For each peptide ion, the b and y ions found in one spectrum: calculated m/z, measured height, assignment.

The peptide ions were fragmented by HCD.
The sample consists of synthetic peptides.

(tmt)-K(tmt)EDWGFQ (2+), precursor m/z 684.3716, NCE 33
147.076 416 y1
294.145 166 y2
351.166 28 y3
509.292 277 b4^2+
537.246 83 y4
537.803 860 b5^2+
587.428 55 b1
611.337 999 b6^2+
716.471 55 b2
831.498 277 b3
1017.577 55 b4
1074.598 111 b5
1221.667 83 b6

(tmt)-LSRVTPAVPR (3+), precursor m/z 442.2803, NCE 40
175.119 519 y1
186.124 30 y3^2+
270.169 170 y5^2+
272.172 450 y2
293.697 360 b3^2+
343.254 290 b1
371.240 160 y3
393.755 200 b5^2+
430.286 200 b2
442.277 789 y4
477.800 490 b7^2+
491.793 50 y9^2+
527.335 80 b8^2+
539.330 999 y5
640.378 160 y6
739.446 170 y7
786.503 20 b5
883.556 30 b6
895.547 20 y8
954.593 130 b7

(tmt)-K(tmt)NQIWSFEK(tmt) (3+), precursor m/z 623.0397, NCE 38
294.218 57 b1^2+
351.239 159 b2^2+
376.276 295 y1
415.268 999 b3^2+
471.810 443 b4^2+
505.318 193 y2
564.850 182 b5^2+
587.428 57 b1
608.366 148 b6^2+
652.387 204 y3
681.900 34 b7^2+
701.471 57 b2
739.419 363 y4
746.422 57 b8^2+
829.530 91 b3
925.498 284 y5
942.614 57 b4
1038.582 45 y6
1128.693 11 b5
1215.725 11 b6
1280.684 23 y8

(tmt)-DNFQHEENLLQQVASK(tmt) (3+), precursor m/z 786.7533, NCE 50
345.197 500 b1
376.276 300 y1
436.217 300 b5^2+
459.240 999 b2
463.308 320 y2
500.738 240 b6^2+
534.345 320 y3
565.259 100 b7^2+
606.308 719 b3
622.281 60 b8^2+
633.413 100 y4
734.367 979 b4
735.365 450 b10^2+
761.472 20 y5
871.426 50 b5
889.530 10 y6
1000.469 20 b6

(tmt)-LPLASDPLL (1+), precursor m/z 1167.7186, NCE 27
342.239 30 y3
343.254 210 b1
440.307 10 b2
553.391 80 b3
624.428 140 b4
711.460 90 b5
825.472 310 y8
826.487 999 b6
923.540 20 b7
1036.624 90 b8

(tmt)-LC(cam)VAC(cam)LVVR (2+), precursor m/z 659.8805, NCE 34
175.119 999 y1
274.187 90 y2
343.254 539 b1
373.256 50 y3
486.340 60 y4
503.285 240 b2
602.353 190 b3
646.370 80 y5
673.390 270 b4
717.408 220 y6
816.476 140 y7
833.421 340 b5
946.505 370 b6
976.507 490 y8
1045.574 320 b7
1144.642 150 b8

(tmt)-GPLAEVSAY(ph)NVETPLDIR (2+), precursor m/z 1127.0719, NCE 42
175.119 260 y1
287.192 200 b1
288.203 999 y2
384.244 50 b2
403.230 40 y3
497.328 180 b3
568.366 180 b4
613.367 90 y5
697.408 290 b5
714.414 70 y6
796.477 110 b6
843.457 20 y7
883.509 80 b7
942.525 10 y8
954.546 40 b8
1056.568 10 y9
1197.575 10 b9
1311.618 20 b10
1457.667 10 y12

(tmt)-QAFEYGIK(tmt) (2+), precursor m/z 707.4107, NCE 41
358.229 999 b1
376.276 789 y1
429.266 689 b2
489.360 160 y2
546.381 470 y3
576.334 430 b3
705.377 649 b4
709.445 370 y4
838.487 160 y5
868.440 220 b5
925.462 330 b6
985.556 140 y6
1038.546 90 b7
1056.593 200 y7

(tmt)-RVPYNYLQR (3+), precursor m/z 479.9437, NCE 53
175.119 999 y1
193.639 739 b1^2+
243.174 70 b2^2+
291.700 90 b3^2+
303.178 250 y2
373.232 150 b4^2+
386.271 280 b1
416.262 569 y3
430.253 280 b5^2+
485.340 40 b2
579.325 130 y4
582.393 30 b3
693.368 90 y5
745.456 50 b4
856.431 30 y6
859.499 90 b5
953.484 40 y7

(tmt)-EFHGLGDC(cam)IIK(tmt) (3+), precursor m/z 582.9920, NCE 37
322.174 619 b3^2+
350.684 859 b4^2+
359.213 160 b1
376.276 689 y1
407.226 140 b5^2+
435.737 160 b6^2+
489.360 999 y2
493.251 629 b7^2+
506.281 420 b2
573.266 190 b8^2+
602.444 260 y3
621.347 10 y9^2+
629.808 10 b9^2+
643.340 230 b3
700.362 220 b4
762.474 200 y4
813.446 60 b5
870.467 30 b6
877.501 70 y5
934.523 210 y6
985.494 100 b7
1047.607 20 y7
1104.628 30 y8
1145.525 20 b8

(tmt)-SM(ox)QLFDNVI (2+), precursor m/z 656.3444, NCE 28
132.102 36 y1
231.170 125 y2
464.238 54 b2
592.296 410 b3
705.380 999 b4
852.449 446 b5
967.476 375 b6
1081.519 892 b7
1180.587 54 b8

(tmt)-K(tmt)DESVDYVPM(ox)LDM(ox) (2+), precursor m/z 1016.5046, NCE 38
166.053 130 y1
281.080 160 y2
394.164 90 y3
541.200 20 y4
566.816 999 b6^2+
587.428 120 b1
638.252 170 y5
648.348 360 b7^2+
697.882 140 b8^2+
702.455 180 b2
737.321 10 y6
746.408 10 b9^2+
819.926 10 b10^2+
831.498 70 b3
918.530 80 b4
1017.598 50 b5
1132.625 649 b6
1295.688 260 b7
1394.757 90 b8

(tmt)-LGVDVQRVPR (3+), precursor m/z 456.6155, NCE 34
175.119 60 y1
264.174 10 y4^2+
272.172 70 y2
328.204 10 y5^2+
343.254 30 b1
371.240 60 y3
377.738 999 y6^2+
400.276 80 b2
499.303 60 b7^2+
499.344 40 b3
513.296 60 y9^2+
548.837 30 b8^2+
597.364 30 b9^2+
614.371 380 b4
713.440 30 b5

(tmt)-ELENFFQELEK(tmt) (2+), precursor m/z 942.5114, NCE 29
359.213 709 b1
376.276 999 y1
472.297 440 b2
505.318 440 y2
601.339 709 b3
618.402 589 y3
715.382 400 b4
747.445 330 y4
763.409 30 y10^2+
862.451 589 b5
875.504 350 y5
1009.519 360 b6
1022.572 450 y6
1137.578 200 b7
1169.640 210 y7
1266.620 350 b8
1283.683 360 y8
1379.704 140 b9
1412.726 150 y9
1508.747 200 b10
1525.810 180 y10